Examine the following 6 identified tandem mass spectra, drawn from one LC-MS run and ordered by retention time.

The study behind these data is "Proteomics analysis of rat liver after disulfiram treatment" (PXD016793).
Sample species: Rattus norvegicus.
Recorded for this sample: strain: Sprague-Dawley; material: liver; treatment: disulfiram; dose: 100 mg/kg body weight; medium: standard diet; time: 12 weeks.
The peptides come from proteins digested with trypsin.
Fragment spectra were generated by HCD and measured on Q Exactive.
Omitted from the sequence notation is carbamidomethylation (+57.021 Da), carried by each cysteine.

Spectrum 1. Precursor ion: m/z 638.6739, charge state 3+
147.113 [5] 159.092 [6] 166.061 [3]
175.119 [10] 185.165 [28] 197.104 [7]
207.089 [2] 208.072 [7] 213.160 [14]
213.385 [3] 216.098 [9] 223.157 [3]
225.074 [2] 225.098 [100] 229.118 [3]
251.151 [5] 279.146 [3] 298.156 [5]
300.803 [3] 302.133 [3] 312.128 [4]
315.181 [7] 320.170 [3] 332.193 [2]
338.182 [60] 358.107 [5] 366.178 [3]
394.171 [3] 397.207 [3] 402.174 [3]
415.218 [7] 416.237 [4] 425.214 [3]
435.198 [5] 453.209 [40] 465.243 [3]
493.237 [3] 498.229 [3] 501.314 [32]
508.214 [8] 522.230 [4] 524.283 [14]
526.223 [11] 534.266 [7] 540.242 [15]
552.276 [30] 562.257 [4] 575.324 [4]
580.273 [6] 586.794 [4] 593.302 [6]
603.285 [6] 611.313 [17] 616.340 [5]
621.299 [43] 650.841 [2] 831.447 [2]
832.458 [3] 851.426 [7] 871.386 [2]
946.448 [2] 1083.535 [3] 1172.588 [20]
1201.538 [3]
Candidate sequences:
- VLSQWKPEDSKDPTKR | 90%
Mods: none
Monoisotopic mass: 1913.0007 Da
Precursor mass error: -0.4 ppm
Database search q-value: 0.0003
Taxon: Rattus norvegicus
Labelled peaks: 501.31 = y(4); 185.17 = a(2); 1172.59 = y(10); 213.16 = b(2); 175.12 = y(1); 851.43 = y(14)^2; 159.09 = Imm-W; 616.34 = y(5); 586.79 = y(10)^2; 416.24 = y(7)^2; 1083.54 = b(9); 402.17 = int SQW; 465.24 = y(8)-NH3^2; 650.84 = y(11)^2

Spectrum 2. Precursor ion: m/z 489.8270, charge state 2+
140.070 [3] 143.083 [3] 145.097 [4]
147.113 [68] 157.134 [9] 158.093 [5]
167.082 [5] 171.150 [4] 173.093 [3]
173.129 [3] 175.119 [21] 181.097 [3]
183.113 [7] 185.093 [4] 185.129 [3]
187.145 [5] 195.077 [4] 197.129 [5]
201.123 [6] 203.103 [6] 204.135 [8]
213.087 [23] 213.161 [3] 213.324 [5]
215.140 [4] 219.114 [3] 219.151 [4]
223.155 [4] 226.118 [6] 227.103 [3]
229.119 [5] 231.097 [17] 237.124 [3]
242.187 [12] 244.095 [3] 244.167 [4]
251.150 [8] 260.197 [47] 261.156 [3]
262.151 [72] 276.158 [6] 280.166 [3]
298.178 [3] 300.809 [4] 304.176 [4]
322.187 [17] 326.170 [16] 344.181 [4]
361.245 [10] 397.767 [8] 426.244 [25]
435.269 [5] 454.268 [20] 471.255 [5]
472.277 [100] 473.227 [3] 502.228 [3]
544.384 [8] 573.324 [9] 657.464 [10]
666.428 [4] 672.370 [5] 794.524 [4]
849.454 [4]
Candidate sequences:
- ALHLVGLKK | 95%
Mods: none
Monoisotopic mass: 977.6386 Da
Precursor mass error: +0.9 ppm
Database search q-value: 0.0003
Taxon: Rattus norvegicus
Labelled peaks: 147.11 = y(1); 322.19 = b(3); 657.46 = y(6); 157.13 = a(2); 544.38 = y(5); 397.77 = y(7)^2; 435.27 = b(4); 304.18 = b(3)-H2O; 794.52 = y(7); 185.13 = b(2)

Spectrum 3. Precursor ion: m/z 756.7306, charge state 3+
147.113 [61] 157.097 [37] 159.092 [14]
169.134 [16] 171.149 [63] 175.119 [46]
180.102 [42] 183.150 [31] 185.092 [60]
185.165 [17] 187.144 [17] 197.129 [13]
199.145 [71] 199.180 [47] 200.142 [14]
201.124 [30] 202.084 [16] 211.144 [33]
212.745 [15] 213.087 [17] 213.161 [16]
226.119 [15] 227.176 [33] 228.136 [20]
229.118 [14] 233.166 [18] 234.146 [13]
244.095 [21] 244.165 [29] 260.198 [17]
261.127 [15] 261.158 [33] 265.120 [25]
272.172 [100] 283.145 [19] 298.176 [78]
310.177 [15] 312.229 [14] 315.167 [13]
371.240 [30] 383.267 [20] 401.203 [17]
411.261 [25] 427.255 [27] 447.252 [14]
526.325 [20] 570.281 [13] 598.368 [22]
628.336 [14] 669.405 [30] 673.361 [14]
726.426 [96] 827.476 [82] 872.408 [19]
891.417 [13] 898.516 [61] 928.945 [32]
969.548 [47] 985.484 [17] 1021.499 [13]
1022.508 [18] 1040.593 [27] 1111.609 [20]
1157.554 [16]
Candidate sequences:
- VVLDVNETGTEAAAATGANLVPR | 99%
Mods: none
Monoisotopic mass: 2267.1757 Da
Precursor mass error: -2.5 ppm
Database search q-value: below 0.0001
Taxon: Rattus norvegicus
Labelled peaks: 272.17 = y(2); 726.43 = y(7); 827.48 = y(8); 199.15 = b(2); 171.15 = a(2); 898.52 = y(9); 969.55 = y(10); 175.12 = y(1); 669.41 = y(6); 371.24 = y(3); 201.12 = int LD-CO; 427.26 = b(4); 1040.59 = y(11); 598.37 = y(5); 244.10 = int NE; 526.33 = b(5); 228.14 = int NL; 185.17 = int VL-CO; 213.16 = int VL; 169.13 = int VP-CO; 200.14 = int NL-CO; 312.23 = b(3); 229.12 = int LD; 315.17 = int AAAT; 197.13 = int VP

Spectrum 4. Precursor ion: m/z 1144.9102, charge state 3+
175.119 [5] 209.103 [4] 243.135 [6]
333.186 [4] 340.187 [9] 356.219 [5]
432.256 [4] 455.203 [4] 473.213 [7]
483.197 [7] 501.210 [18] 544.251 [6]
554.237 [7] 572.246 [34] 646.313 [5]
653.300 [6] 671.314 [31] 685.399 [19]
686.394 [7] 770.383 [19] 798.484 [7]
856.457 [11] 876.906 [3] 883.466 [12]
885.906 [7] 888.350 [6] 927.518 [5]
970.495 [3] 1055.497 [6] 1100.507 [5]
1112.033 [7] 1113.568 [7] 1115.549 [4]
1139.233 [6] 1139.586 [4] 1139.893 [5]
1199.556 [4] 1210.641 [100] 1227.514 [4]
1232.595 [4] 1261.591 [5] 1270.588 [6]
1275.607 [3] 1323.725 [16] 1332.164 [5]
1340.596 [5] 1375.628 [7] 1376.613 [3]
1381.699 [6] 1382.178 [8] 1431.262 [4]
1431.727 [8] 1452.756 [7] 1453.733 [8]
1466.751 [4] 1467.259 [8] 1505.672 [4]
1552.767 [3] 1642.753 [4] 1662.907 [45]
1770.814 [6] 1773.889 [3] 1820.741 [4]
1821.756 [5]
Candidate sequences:
- EAYHAVVLSYGAEDHQPLEIPGEELPGVVSAR | 99%
Mods: none
Monoisotopic mass: 3431.6997 Da
Precursor mass error: +2.6 ppm
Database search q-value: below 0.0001
Taxon: Rattus norvegicus
Labelled peaks: 1210.64 = y(12); 1662.91 = y(16); 572.25 = b(5); 671.31 = b(6); 685.40 = y(7); 770.38 = b(7); 501.21 = b(4); 1323.73 = y(13); 883.47 = b(8); 340.19 = int PLE; 1467.26 = y(28)^2 iso1; 1452.76 = y(14); 885.91 = b(16)^2; 473.21 = a(4); 483.20 = b(4)-H2O; 554.24 = b(5)-H2O; 1112.03 = b(20)^2; 798.48 = y(8); 1381.70 = y(26)^2; 1055.50 = b(19)^2; 1139.23 = p-NH3^3; 544.25 = a(5); 653.30 = b(6)-H2O; 1770.81 = b(16); 243.14 = int LE; 927.52 = y(9); 1332.16 = y(25)^2; 175.12 = y(1); 356.22 = int LEI; 1505.67 = b(14); 1642.75 = b(15); 1115.55 = b(10)-H2O; 432.26 = y(4); 333.19 = y(3); 1466.75 = y(28)^2; 209.10 = int HA; 876.91 = b(16)-H2O^2; 970.50 = b(9)

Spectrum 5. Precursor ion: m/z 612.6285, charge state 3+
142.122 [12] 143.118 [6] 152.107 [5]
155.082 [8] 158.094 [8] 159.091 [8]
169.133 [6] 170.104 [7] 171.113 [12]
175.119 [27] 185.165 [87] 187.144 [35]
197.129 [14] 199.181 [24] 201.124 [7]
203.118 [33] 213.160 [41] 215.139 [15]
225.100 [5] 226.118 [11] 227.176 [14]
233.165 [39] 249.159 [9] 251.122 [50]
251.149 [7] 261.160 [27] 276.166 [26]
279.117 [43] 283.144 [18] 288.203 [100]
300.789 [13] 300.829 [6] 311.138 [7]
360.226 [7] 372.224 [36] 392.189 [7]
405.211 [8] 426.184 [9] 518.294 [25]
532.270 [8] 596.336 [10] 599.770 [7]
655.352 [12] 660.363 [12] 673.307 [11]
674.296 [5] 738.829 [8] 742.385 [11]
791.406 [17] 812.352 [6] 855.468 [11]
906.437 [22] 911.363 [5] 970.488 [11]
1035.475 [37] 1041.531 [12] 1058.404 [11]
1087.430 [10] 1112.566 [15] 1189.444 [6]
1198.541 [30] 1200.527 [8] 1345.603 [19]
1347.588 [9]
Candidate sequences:
- VLFMFYEDMKEDIR | 99%
Mods: none
Monoisotopic mass: 1834.8634 Da
Precursor mass error: +0.2 ppm
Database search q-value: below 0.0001
Labelled peaks: 288.20 = y(2); 185.17 = a(2); 213.16 = b(2); 1035.48 = y(8); 1198.54 = y(9); 175.12 = y(1); 906.44 = y(7); 1345.60 = y(10); 791.41 = y(6); 660.36 = y(5); 673.31 = y(10)^2; 426.18 = int FMF; 158.09 = y(1)-NH3; 738.83 = y(11)^2; 532.27 = y(4); 360.23 = b(3); 599.77 = y(9)^2; 812.35 = y(12)^2

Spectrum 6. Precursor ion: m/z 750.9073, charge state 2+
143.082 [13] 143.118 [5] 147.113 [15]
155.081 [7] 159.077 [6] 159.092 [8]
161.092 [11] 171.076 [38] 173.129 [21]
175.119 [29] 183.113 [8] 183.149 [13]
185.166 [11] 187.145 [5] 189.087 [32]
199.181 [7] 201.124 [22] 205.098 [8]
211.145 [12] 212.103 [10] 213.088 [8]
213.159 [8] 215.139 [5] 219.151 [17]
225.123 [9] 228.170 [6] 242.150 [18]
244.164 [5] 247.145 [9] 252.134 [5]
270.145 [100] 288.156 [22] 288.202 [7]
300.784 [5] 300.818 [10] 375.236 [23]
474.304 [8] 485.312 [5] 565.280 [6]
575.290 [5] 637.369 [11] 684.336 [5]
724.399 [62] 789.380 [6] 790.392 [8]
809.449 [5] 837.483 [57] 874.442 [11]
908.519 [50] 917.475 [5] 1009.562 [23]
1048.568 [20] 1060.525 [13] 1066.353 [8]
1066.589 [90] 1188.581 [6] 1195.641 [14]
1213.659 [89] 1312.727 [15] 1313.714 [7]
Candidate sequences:
- STVFGTALSYVSLR | 99%
Mods: none
Monoisotopic mass: 1499.7984 Da
Precursor mass error: +1.1 ppm
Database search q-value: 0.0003
Taxon: Rattus norvegicus
Labelled peaks: 270.15 = b(3)-H2O; 1066.59 = y(10); 1213.66 = y(11); 724.40 = y(6); 837.48 = y(7); 908.52 = y(8); 171.08 = b(2)-H2O; 189.09 = b(2); 175.12 = y(1); 1009.56 = y(9); 375.24 = y(3); 201.12 = int TV; 288.16 = b(3); 173.13 = int TV-CO; 219.15 = int VF-CO; 1312.73 = y(12); 1195.64 = y(11)-H2O; 637.37 = y(5); 161.09 = a(2); 247.15 = int VF; 474.30 = y(4); 183.11 = int TV-H2O; 205.10 = int FG; 288.20 = y(2); 159.08 = int GT